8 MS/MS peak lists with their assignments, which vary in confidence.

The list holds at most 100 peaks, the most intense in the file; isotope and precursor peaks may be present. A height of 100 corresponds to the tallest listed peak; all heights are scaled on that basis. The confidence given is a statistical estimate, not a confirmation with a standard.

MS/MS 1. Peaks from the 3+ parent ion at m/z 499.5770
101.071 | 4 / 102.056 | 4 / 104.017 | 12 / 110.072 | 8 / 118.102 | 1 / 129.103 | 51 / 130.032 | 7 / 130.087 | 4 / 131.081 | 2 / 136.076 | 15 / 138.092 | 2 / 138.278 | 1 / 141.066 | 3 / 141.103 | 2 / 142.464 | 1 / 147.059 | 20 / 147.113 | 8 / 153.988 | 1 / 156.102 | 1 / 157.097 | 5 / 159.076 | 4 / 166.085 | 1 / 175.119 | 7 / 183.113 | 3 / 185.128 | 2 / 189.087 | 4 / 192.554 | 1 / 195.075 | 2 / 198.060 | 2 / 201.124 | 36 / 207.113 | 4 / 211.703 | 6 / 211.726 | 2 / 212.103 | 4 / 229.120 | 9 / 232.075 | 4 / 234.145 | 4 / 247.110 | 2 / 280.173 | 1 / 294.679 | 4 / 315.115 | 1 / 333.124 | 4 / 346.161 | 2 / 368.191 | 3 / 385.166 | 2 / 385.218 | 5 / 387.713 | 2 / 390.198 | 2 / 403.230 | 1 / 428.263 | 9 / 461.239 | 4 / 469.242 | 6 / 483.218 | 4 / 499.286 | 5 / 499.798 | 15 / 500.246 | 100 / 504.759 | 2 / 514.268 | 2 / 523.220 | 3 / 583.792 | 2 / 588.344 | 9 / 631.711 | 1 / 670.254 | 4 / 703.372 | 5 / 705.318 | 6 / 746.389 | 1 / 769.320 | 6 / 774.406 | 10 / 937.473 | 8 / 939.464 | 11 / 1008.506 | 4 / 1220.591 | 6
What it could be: {"GVC[+71.0371]GTAYAN[+0.9840]GKVER": "probable"}
Source protein: Protein YtsP (ytsP, O34553)
Peaks accounted for:
175.119	y1
403.230	y3
588.344	y5
294.679	y5^2
703.372	y6
774.406	y7
387.713	y7^2
937.473	y8
469.242	y8^2
1008.506	y9
504.759	y9^2
583.792	y11^2
157.097	b2
385.218	y3-18
129.103	a2
333.124	int C[+71.0371]GT
102.056	immonium E
136.076	immonium Y

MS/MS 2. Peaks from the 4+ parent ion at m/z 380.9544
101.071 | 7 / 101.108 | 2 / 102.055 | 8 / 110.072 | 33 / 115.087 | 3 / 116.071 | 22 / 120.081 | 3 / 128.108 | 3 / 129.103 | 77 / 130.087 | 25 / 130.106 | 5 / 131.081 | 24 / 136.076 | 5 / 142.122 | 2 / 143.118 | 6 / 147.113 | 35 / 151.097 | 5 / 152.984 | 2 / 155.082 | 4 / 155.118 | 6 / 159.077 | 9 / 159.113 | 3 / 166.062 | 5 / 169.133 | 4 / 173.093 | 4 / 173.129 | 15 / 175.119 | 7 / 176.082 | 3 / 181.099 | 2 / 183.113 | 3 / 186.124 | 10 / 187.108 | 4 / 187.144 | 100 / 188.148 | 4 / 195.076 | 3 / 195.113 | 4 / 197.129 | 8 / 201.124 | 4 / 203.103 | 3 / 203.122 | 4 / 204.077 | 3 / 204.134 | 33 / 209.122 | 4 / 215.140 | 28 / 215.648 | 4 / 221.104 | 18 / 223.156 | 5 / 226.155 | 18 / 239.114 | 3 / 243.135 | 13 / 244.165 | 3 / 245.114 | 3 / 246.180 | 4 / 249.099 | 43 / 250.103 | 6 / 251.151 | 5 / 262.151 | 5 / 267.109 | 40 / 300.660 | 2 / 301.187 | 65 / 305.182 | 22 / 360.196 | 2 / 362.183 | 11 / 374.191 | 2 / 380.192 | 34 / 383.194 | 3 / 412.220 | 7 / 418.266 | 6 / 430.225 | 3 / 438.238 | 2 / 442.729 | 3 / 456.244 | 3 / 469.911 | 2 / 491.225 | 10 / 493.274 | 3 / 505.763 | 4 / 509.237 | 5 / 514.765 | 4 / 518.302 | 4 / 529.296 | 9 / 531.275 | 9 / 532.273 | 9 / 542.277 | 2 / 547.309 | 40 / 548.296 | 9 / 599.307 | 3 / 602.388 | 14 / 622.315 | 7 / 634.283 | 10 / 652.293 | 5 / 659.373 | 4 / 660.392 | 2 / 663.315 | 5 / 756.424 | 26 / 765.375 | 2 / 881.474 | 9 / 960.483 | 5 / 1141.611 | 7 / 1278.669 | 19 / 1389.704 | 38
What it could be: {"IEHIEE[Methyl]PKTEPGK": "probable"}
Modified residues: methylation on E6
Chemical formula: C67H109N17O23
Source protein: (R,R)-butanediol dehydrogenase (bdhA, O34788)
Peaks accounted for:
147.113	y1
204.134	y2
301.187	y3
151.097	y3^2
430.225	y4
531.275	y5
659.373	y6
756.424	y7
514.765	y9^2
1141.611	y10
1278.669	y11
469.911	y12^3
243.135	b2
493.274	b4
622.315	b5
765.375	b6
383.194	b6^2
129.103	y1-18
130.087	y1-17
186.124	y2-18
187.108	y2-17
412.220	y4-18
881.474	y8-18
505.763	y9-18^2
1389.704	y12-18
362.183	b3-18
374.191	b6-18^2
215.140	a2
380.192	int EHI
456.244	int PKTE
509.237	int EHIE
101.108	immonium K
102.055	immonium E
110.072	immonium H
130.106	y1-18 isotope

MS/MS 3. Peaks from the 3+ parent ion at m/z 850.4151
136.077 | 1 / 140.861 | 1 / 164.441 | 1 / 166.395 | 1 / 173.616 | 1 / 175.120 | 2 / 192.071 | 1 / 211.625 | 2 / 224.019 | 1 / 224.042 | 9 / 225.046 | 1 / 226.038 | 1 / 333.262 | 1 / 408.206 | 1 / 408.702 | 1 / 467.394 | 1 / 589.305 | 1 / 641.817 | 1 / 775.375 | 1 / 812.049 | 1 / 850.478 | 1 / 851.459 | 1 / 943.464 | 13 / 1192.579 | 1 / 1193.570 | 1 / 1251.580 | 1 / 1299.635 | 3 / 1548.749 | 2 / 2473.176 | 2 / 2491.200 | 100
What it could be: {"GPMSHGSRYHRRPGSMGPVDPNR at M+1": "unlikely", "KMEVTIEHGDVFIRDDGIGFDR": "unlikely"}
The fragments do not clearly separate these candidates.
Peaks accounted for, assuming the first:
175.120	y1
641.817	y12^2
2491.200	y22
2473.176	y22-18
136.077	immonium Y

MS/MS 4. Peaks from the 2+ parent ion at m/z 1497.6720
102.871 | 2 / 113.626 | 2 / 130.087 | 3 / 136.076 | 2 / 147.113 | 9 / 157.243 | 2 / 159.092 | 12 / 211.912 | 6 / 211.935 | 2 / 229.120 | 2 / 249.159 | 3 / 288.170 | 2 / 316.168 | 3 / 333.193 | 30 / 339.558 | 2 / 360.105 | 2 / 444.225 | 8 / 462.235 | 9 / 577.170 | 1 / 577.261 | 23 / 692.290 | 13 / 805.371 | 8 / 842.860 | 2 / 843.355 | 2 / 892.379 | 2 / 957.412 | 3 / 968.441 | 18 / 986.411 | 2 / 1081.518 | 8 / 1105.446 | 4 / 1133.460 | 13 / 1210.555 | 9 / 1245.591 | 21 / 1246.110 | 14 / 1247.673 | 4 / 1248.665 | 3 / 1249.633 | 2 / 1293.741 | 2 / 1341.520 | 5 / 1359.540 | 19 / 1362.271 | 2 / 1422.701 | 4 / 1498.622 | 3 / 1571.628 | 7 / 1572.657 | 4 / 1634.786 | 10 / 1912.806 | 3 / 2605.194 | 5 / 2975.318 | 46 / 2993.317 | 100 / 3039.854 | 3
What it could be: {"EGSDDYRYFPEPDLVELYIDDEWK at M+1": "confident"}
Modified residues: none
Chemical formula: C137H189N29O47
Source protein: Aspartyl/glutamyl-tRNA(Asn/Gln) amidotransferase subunit B (gatB, O30509)
Peaks accounted for:
147.113	y1
333.193	y2
462.235	y3
577.261	y4
692.290	y5
805.371	y6
968.441	y7
1081.518	y8
1210.555	y9
1422.701	y11
1634.786	y13
1245.591	y19^2
2605.194	y20
1133.460	b9
1359.540	b11
1571.628	b13
842.860	b14^2
892.379	b15^2
1912.806	b16
130.087	y1-17
316.168	y2-17
444.225	y3-18
1341.520	b11-18
2993.317	prec
229.120	int DL
360.105	int DDE
136.076	immonium Y
159.092	immonium W
843.355	b14^2 isotope

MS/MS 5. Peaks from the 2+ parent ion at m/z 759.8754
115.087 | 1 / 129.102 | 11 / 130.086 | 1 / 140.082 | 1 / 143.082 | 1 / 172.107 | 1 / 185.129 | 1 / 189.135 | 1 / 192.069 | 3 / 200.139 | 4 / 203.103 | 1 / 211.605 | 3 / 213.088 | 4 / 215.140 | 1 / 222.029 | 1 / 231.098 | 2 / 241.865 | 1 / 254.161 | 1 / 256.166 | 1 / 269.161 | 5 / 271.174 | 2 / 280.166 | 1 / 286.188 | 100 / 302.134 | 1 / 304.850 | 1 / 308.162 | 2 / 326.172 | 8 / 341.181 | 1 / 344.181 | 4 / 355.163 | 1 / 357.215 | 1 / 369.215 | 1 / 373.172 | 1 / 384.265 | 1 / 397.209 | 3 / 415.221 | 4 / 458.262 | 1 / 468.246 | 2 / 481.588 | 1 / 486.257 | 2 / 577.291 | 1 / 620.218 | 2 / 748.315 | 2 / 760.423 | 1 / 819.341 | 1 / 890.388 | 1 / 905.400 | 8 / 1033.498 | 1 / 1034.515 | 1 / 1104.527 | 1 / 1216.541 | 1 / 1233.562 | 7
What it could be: {"ETLAAKPDEYDPR[Methyl]": "probable"}
Modified residues: methylation on R13
Chemical formula: C66H103N17O24
Source protein: Probable fructose-bisphosphate aldolase (fbaA, P13243)
Peaks accounted for:
189.135	y1
286.188	y2
905.400	y7
1033.498	y8
1104.527	y9
231.098	b2
344.181	b3
415.221	b4
486.257	b5
1233.562	b11
172.107	y1-17
269.161	y2-17
213.088	b2-18
326.172	b3-18
397.209	b4-18
468.246	b5-18
1216.541	b11-17
203.103	a2
458.262	a5
115.087	int AA-28
143.082	int AA
185.129	int LA
200.139	int AK
215.140	int TL
256.166	int LAA
271.174	int AAK
341.181	int KPD
357.215	int TLAA
620.218	int PDEYD

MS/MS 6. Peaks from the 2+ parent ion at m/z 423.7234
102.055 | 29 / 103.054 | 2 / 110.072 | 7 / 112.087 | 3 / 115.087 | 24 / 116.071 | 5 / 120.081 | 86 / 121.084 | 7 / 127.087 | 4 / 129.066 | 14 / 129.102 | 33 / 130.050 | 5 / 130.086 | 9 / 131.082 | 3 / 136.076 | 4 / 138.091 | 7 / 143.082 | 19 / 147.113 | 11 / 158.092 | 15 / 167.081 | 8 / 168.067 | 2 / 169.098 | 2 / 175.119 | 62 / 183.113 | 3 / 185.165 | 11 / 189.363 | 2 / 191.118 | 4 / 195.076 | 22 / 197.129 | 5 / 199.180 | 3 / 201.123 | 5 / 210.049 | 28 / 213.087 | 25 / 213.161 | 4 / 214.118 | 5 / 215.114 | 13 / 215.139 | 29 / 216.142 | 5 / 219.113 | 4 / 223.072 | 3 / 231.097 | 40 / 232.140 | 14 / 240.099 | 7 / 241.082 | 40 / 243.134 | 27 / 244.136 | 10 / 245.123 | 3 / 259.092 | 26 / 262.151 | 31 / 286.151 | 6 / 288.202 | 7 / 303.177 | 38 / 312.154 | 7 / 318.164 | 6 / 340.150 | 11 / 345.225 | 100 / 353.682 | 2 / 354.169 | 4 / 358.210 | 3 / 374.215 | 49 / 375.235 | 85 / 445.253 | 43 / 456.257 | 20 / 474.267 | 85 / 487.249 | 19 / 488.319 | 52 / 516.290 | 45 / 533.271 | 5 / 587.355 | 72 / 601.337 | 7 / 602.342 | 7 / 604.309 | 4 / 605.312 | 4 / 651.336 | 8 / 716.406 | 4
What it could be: {"EELEGLR at M+1": "confident"}
Modified residues: none
Chemical formula: C35H60N10O14
Source protein: 33 kDa chaperonin (hslO, P37565)
Peaks accounted for:
175.119	y1
288.202	y2
345.225	y3
474.267	y4
587.355	y5
259.092	b2
158.092	y1-17
456.257	y4-18
241.082	b2-18
354.169	b3-18
102.055	a1
231.097	a2
112.087	immonium R-17

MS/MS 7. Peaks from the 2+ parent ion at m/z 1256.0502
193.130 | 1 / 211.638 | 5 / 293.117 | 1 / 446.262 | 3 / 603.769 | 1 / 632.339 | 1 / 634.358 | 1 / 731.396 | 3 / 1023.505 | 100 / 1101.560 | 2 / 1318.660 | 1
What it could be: no peptide assigned

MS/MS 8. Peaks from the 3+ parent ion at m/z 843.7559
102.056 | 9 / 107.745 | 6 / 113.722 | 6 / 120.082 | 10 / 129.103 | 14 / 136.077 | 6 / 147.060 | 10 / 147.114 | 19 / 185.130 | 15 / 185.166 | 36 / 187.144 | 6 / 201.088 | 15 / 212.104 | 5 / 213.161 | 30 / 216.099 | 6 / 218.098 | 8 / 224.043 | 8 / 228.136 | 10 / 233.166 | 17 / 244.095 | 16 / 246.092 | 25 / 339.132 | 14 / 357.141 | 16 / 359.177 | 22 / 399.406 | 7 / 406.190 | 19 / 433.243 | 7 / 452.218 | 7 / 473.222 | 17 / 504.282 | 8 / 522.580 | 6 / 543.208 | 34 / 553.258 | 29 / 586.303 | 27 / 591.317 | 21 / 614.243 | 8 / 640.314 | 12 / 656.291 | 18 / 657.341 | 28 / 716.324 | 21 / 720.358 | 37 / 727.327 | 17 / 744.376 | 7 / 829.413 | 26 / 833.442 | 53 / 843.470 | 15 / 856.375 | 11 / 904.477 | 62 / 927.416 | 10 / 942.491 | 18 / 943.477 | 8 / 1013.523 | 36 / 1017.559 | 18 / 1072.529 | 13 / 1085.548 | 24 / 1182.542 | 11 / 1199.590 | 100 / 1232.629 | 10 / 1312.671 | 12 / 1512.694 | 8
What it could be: {"C[+71.0371]AINIAPDSQDLAEIAIESANTAK": "probable"}
Source protein: Phosphate acetyltransferase (pta, P39646)
Peaks accounted for:
147.114	y1
433.243	y4
504.282	y5
591.317	y6
720.358	y7
833.442	y8
904.477	y9
1017.559	y10
246.092	b2
359.177	b3
473.222	b4
586.303	b5
657.341	b6
1512.694	b14
129.103	y1-18
640.314	b6-17
147.060	a1
218.098	a2
543.208	int PDSQD
656.291	int PDSQDL
102.056	immonium E

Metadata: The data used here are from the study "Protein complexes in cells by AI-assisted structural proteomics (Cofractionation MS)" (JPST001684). The biological material was derived from Bacillus subtilis subsp. subtilis str. 168. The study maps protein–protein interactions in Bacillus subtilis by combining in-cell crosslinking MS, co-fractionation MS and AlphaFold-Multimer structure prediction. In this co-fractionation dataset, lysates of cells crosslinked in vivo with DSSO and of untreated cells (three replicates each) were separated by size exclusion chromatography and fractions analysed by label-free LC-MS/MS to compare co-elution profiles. Protease used: trypsin. For these measurements the instrument was Q Exactive.